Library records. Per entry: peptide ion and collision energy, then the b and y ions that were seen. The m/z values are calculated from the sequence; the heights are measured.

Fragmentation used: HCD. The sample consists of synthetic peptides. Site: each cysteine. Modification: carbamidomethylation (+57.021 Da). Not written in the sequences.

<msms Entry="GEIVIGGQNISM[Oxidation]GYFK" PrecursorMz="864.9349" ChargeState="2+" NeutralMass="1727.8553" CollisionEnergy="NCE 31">
<peak_mz>300.155 399.224 1217.562 187.071 748.333 147.113 1330.646 294.181 1160.541 514.266 975.460 661.301 457.245 861.417 512.308 569.329 552.263 626.351 665.827 488.234 1103.519 609.285 868.452 715.361 1068.568 1429.714</peak_mz>
<intensity>100 44 42 33 28 17 17 12 11 10 7 6 5 5 4 3 3 2 2 2 2 2 1 1 1 1</intensity>
<ann>"b3+" "b4+" "y11+" "b2+" "y6+" "y1+" "y12+" "y2+" "y10+" "y4+" "y8+" "y5+" "y3+" "y7+" "b5+" "b6+" "y9++" "b7+" "y12++" "y8++" "y9+" "y11++" "b9+" "y13++" "b11+" "y13+"</ann>
</msms>

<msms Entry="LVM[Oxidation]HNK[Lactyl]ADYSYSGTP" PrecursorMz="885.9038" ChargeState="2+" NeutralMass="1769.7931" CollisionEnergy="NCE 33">
<peak_mz>997.477 116.071 882.450 1247.573 499.242 811.413 1160.541 217.118 611.297 580.774 624.290 360.195 497.254 1410.636 213.160</peak_mz>
<intensity>100 93 55 55 50 50 41 28 23 15 13 10 8 8 8</intensity>
<ann>"b8+" "y1+" "b7+" "b10+" "b8++" "b6+" "b9+" "y2+" "b5+" "b9++" "b10++" "b3+" "b4+" "b11+" "b2+"</ann>
</msms>

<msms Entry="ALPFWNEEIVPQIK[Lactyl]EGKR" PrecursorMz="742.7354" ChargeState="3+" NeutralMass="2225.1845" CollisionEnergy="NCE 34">
<peak_mz>1027.589 514.298 987.457 1126.658 802.478 689.394 930.537 175.119 185.128 1239.742 360.235 489.278 563.833 1368.785 899.478 806.439 1021.539 1497.827 1611.870 282.181 465.772 973.013 345.201 620.375 401.743</peak_mz>
<intensity>100 44 20 15 15 14 9 9 8 5 5 5 5 5 4 3 2 2 2 2 2 1 1 1 1</intensity>
<ann>"y8+" "y8++" "b8+" "y9+" "y6+" "y5+" "y7+" "y1+" "b2+" "y10+" "y3+" "y4+" "y9++" "y11+" "y14++" "y13++" "y16++" "y12+" "y13+" "b3+" "y7++" "y15++" "y5++" "y10++" "y6++"</ann>
</msms>

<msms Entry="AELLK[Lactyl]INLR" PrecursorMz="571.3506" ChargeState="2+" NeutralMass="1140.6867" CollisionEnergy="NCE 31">
<peak_mz>175.119 828.530 715.446 201.087 515.330 402.246 941.614 314.171 288.203 427.255 414.769 258.169 627.371 358.227</peak_mz>
<intensity>100 71 69 61 54 44 41 41 14 12 11 8 3 2</intensity>
<ann>"y1+" "y6+" "y5+" "b2+" "y4+" "y3+" "y7+" "b3+" "y2+" "b4+" "y6++" "y4++" "b5+" "y5++"</ann>
</msms>

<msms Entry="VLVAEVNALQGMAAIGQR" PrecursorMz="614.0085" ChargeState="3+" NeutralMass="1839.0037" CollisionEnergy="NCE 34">
<peak_mz>803.419 931.478 615.357 213.160 544.320 360.199 175.119 473.283 796.456 746.398 512.308 1044.562 312.228 725.419 1229.642 1094.620 611.376 383.265 1115.599 303.178</peak_mz>
<intensity>100 66 58 48 44 44 34 34 26 17 14 13 10 10 9 8 7 6 5 4</intensity>
<ann>"y8+" "y9+" "y6+" "b2+" "y5+" "y3+" "y1+" "y4+" "b8+" "y7+" "b5+" "y10+" "b3+" "b7+" "y12+" "b11+" "b6+" "b4+" "y11+" "y2+"</ann>
</msms>

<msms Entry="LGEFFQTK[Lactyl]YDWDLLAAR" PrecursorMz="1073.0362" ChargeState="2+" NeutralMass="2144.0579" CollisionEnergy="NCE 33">
<peak_mz>1122.558 844.468 1423.722 543.361 1322.674 959.495 300.155 1551.780 175.119 171.113 317.193 1698.849 430.277 658.388 246.156 447.224 594.292 722.351 823.398 1845.917 1023.515 712.364</peak_mz>
<intensity>100 96 94 88 65 60 50 41 36 32 31 26 21 20 17 16 4 3 3 2 2 1</intensity>
<ann>"y9+" "y7+" "y11+" "y5+" "y10+" "y8+" "b3+" "y12+" "y1+" "b2+" "y3+" "y13+" "y4+" "y6+" "y2+" "b4+" "b5+" "b6+" "b7+" "y14+" "b8+" "y11++"</ann>
</msms>